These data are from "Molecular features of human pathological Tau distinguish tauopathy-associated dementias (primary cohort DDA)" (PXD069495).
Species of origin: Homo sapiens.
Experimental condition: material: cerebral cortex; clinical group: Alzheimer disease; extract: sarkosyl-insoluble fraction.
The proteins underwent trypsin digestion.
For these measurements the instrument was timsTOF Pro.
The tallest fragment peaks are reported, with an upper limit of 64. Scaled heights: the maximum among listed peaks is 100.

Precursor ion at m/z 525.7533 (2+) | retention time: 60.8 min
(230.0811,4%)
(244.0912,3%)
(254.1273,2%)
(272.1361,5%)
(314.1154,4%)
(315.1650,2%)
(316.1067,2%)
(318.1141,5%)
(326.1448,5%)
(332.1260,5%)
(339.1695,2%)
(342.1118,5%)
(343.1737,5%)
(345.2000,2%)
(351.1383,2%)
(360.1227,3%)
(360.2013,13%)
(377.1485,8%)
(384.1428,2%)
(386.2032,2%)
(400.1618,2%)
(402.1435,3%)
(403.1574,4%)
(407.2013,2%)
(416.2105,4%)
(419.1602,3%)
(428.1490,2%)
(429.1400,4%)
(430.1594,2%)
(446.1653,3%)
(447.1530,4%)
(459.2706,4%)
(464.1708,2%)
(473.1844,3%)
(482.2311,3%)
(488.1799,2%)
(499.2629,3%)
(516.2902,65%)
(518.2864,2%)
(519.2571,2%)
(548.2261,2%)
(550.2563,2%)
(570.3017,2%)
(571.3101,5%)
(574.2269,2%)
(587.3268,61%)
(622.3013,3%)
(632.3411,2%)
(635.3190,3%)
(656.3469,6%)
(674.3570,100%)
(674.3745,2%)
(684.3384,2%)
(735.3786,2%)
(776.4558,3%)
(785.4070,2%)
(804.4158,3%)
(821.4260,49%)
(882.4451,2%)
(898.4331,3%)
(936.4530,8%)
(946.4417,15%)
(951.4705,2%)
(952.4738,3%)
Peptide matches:
* NDFSAGVANR - 99%
Mass error: +2.9 ppm; Organism: Homo sapiens; Observed mass: 1049.492 Da; Specificity: one end was not made by the enzyme; Residues whose order the peaks leave open: A8-R10
Assignments: {"230.0811": "b2", "272.1361": "y2-NH3", "315.1650": "internal-SAGV", "343.1737": "y3-NH3", "360.1227": "b3-NH3", "360.2013": "y3", "377.1485": "b3", "446.1653": "b4-H2O", "447.1530": "b4-NH3", "459.2706": "y4", "464.1708": "b4", "499.2629": "y5-NH3", "516.2902": "y5", "570.3017": "y6-NH3", "574.2269": "b6-H2O", "587.3268": "y6", "656.3469": "y7-H2O", "674.3570": "y7", "804.4158": "y8-NH3", "821.4260": "y8", "936.4530": "y9"}